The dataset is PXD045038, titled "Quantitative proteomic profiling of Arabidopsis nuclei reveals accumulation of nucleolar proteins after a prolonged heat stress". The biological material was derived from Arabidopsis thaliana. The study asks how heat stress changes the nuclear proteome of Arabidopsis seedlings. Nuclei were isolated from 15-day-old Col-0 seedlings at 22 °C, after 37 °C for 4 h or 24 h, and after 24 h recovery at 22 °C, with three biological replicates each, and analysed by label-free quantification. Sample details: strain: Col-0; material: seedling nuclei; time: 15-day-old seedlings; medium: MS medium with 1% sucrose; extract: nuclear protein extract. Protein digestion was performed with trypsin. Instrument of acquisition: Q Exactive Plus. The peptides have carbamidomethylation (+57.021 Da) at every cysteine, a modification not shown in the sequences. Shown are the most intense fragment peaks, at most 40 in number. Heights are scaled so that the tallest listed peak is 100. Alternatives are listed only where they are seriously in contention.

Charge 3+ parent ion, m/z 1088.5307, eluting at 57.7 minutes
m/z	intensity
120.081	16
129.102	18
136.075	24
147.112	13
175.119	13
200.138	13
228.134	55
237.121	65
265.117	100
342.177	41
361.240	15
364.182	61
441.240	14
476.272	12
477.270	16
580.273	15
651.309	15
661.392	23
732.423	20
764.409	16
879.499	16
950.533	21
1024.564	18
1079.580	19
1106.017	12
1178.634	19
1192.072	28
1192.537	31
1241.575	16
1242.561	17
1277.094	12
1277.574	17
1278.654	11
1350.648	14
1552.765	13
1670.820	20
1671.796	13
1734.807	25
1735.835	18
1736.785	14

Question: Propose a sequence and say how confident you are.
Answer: TYVLSFAVGDANNACQGSMVVEAFAGKDTLK
Estimated probability: 99%

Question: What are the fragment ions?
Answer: 147.11 [y1 +K] | 361.24 [y3 +TL] | 476.27 [y4 +D] | 661.39 [y6 +GK] | 732.42 [y7 +A] | 879.50 [y8 +F] | 950.53 [y9 +A] | 1079.58 [y10 +E] | 1178.63 [y11 +V] | 1106.02 [y21(2+)] | 1192.07 [y23(2+) +GD] | 1241.58 [y24(2+) +V] | 1277.09 [y25(2+) +A] | 1350.65 [y26(2+) +F] | 265.12 [b2 +TY] | 364.18 [b3 +V] | 477.27 [b4 +L] | 129.10 [y1-H2O] | 764.41 [b7-H2O] | 237.12 [a2] | 228.13 [int. AVG] | 120.08 [F immonium] | 136.08 [Y immonium]